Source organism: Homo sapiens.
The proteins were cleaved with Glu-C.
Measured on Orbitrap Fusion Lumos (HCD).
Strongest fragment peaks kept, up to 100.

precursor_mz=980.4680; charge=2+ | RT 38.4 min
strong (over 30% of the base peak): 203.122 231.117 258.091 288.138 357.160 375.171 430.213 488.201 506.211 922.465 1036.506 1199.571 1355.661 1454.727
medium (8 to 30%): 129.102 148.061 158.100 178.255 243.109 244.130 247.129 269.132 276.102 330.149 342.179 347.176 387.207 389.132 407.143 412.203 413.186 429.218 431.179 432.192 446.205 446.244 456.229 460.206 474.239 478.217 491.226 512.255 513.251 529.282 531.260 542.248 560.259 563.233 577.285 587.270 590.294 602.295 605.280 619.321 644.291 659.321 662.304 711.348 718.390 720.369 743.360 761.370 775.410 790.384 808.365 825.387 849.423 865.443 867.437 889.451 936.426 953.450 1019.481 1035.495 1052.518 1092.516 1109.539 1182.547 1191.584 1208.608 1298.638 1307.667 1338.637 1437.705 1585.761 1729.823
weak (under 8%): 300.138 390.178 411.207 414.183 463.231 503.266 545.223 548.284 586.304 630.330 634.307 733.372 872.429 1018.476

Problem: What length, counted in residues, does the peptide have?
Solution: Residue count: 18.

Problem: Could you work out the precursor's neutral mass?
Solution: With 1.00728 as the proton mass, (m/z − 1.00728) × 2 = 1958.921 Da.

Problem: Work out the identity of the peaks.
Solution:
148.061	y1 +E
247.129	y2 +V
865.443	y7
922.465	y8 +G
1036.506	y9 +N
1199.571	y10 +Y
1298.638	y11 +V
1355.661	y12 +G
1454.727	y13 +V
1729.823	y16 +GSM
231.117	b2 +MV
288.138	b3 +G
375.171	b4 +S
506.211	b5 +M
605.280	b6 +V
662.304	b7 +G
761.370	b8 +V
1585.761	b15
1019.481	y9-NH3
1182.547	y10-NH3
1338.637	y12-NH3
1437.705	y13-NH3
357.160	b4-H2O
488.201	b5-H2O
587.270	b6-H2O
644.291	b7-H2O
743.360	b8-H2O
203.122	a2
347.176	a4
478.217	a5
577.285	a6
634.307	a7
733.372	a8
243.109	internal NQ
244.130	internal VGS
258.091	internal GSM-H2O
276.102	internal GSM
342.179	internal NQV
387.207	internal MVGV
390.178	internal FNQ
463.231	internal YNGK
491.226	internal TFNQ

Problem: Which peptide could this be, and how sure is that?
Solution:
1. MVGSMVGVYNGKTFNQVE	0.99

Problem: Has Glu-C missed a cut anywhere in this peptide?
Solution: None.

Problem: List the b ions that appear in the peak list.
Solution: b2, b3, b4, b5, b6, b7, b8 and b15.

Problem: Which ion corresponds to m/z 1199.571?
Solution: That peak, m/z 1199.571, is y10: the last 10 residues (YNGKTFNQVE), charge 1+.

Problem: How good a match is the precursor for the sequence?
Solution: The mass error is -0.8 ppm, as the calculated m/z is 980.4688.